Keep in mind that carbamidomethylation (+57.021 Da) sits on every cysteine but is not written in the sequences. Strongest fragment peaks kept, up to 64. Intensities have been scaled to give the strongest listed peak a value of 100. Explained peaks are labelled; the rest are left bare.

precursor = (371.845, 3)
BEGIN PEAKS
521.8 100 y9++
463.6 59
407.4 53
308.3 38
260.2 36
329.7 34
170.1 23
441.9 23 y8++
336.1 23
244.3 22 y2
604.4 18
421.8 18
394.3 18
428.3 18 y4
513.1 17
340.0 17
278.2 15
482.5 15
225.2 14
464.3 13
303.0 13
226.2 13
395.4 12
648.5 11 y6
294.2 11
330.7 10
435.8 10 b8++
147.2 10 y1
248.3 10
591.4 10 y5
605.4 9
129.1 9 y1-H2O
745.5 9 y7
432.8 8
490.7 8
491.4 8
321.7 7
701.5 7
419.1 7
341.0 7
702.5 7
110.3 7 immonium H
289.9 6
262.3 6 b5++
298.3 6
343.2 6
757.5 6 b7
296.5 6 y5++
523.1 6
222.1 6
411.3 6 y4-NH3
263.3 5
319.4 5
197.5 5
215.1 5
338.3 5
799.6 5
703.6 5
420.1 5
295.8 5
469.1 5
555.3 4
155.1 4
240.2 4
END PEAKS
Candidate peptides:
1. ACHPGYALPK 0.99
PTMs: only the fixed ones | Share of listed intensity explained: 28% | Backbone bonds with an ion: 9 of 9 | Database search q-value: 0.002 | From protein: Complement factor H (CFH, P08603) | Protein positions: 415-424 | Taxon: Homo sapiens | Observed mass: 1112.513 Da | Peptide ends: one end was not made by the enzyme | Order not shown by the fragments: none

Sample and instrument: Taxon: Homo sapiens. Cerebrospinal fluid from adults and adolescents with proven pneumococcal meningitis, sampled on hospital admission before antibiotics, was profiled by label-free quantitative proteomics for host and Streptococcus pneumoniae proteins. Protein levels were compared between patients who survived and those who died, and against published normal CSF proteomes. Experimental condition: material: cerebrospinal fluid; clinical group: pneumococcal meningitis; time: hospital admission, before antibiotics. The enzyme used for digestion was trypsin. The fragmentation method was CID, and the measurements were made on LTQ Orbitrap. Fragment masses are of low resolution, good to about 0.5 m/z.